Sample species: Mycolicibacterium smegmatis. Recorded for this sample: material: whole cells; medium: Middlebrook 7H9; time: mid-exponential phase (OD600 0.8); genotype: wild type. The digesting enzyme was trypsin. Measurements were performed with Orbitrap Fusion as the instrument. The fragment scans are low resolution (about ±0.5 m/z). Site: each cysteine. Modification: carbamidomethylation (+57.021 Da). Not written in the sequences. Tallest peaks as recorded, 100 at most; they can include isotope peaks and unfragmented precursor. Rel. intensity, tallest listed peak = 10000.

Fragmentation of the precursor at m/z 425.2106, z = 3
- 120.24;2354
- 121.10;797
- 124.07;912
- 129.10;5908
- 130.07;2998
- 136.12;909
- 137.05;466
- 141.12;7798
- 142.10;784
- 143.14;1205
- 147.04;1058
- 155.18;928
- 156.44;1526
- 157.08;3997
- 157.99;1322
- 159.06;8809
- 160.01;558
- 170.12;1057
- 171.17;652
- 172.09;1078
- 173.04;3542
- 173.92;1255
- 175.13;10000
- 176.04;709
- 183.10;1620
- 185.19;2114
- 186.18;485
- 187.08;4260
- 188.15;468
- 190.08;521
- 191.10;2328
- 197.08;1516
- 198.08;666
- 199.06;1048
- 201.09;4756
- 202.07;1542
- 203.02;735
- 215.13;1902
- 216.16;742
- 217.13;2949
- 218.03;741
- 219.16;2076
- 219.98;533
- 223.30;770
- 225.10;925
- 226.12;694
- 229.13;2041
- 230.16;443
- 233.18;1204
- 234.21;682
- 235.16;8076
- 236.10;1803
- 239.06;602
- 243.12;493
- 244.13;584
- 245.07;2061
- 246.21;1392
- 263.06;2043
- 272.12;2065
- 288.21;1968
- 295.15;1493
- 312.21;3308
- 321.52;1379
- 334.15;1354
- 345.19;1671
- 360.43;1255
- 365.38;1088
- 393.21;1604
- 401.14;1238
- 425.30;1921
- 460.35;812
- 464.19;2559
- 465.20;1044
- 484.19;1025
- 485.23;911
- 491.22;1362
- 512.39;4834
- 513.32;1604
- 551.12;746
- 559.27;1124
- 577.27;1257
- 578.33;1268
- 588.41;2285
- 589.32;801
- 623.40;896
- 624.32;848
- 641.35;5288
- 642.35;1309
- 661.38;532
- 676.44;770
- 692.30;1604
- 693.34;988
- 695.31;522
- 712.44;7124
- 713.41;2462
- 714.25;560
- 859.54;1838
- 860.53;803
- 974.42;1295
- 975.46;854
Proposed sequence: GELDFAESLHR (confidence 99%)
Elemental formula: C55H84N16O19
Organism: Mycolicibacterium smegmatis
Observed mass: 1272.610 Da
Fragment ions: y1 = 175.13, y2 = 312.21, y4 = 512.39, y5 = 641.35, y6 = 712.44, y7 = 859.54, y8 = 974.42, b2 = 187.08, y2-NH3 = 295.15, a2 = 159.06, y1-H2O or y2++ = 157.08, imm. F = 120.24, y4 isotope = 513.32, y5 isotope = 642.35, y6 isotope = 713.41, y7 isotope = 860.53, y8 isotope = 975.46